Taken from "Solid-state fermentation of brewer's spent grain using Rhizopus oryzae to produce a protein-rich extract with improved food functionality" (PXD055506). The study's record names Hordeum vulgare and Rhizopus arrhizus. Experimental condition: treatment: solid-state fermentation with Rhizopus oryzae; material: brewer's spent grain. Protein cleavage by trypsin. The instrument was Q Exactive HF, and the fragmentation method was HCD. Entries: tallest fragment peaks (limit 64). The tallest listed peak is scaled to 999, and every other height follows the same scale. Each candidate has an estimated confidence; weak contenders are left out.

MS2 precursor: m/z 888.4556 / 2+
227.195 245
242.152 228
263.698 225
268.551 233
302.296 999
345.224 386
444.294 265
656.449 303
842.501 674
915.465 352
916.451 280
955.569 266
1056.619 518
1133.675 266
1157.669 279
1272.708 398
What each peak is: y3+ (345.224), y4+ (444.294), y6+ (656.449), y8+ (842.501), y11+ (1157.669), y12+ (1272.708)
Shortlist:
  SGETEDTTIADLVVGLR (prob. 90%)
Elemental formula: C74H126N20O30
Intensity explained: 39%
Backbone bonds with an ion: 6 of 16
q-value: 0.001